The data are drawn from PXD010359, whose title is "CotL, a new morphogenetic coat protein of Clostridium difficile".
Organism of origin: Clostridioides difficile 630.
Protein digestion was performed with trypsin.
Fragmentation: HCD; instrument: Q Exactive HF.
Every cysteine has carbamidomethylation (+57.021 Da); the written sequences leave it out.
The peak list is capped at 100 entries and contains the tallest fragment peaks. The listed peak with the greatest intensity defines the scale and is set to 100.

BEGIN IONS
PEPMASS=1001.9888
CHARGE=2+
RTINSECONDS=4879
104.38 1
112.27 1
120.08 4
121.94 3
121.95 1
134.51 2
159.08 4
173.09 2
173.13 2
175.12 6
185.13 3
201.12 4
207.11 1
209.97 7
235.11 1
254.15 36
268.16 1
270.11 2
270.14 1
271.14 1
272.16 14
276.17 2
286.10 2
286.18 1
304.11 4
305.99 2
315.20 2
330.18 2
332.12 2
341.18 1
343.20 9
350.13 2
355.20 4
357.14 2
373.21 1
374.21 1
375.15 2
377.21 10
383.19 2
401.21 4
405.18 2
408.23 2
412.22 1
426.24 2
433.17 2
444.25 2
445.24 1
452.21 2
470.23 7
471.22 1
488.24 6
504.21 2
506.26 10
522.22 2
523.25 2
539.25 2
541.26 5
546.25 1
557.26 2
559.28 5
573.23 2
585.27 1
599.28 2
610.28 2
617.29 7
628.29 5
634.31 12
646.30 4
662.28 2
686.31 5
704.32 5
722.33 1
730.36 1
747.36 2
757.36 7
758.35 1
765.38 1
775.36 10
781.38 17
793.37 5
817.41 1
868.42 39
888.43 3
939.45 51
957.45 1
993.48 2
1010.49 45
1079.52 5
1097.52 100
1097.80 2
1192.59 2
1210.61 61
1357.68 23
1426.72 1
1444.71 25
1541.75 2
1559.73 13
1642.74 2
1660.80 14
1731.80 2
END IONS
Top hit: ASLATDSFLSAASFQETTR (firm)
Mods: none
Formula: C86H135N23O32
Mass error: -0.6 ppm
Species: Clostridioides difficile
Peak identities: 120.08 [Imm-F], 159.08 [b2], 173.09 [int(AT)], 173.13 [int(SL-28)], 175.12 [y1], 185.13 [int(LA)], 201.12 [int(SL)], 207.11 [int(SF-28)], 235.11 [int(SF)], 254.15 [b3-18], 268.16 [int(LAT-18)], 272.16 [b3], 276.17 [y2], 286.10 [int(TDS-18)], 286.18 [int(LAT)], 304.11 [int(TDS)], 315.20 [a4], 332.12 [int(DSF-18)], 343.20 [b4], 350.13 [int(DSF)], 373.21 [int(SLAT)], 375.15 [int(ATDS)], 377.21 [y3], 426.24 [b5-18], 444.25 [b5], 488.24 [y4-18], 506.26 [y4], 541.26 [b6-18], 559.28 [b6], 617.29 [y5-17], 628.29 [b7-18], 634.31 [y5], 646.30 [b7], 775.36 [b8-18], 781.38 [y6], 793.37 [b8], 868.42 [y7], 939.45 [y8], 1010.49 [y9], 1079.52 [y10-18], 1097.52 [y10], 1192.59 [y11-18], 1210.61 [y11], 1357.68 [y12], 1444.71 [y13], 1559.73 [y14], 1660.80 [y15], 1731.80 [y16]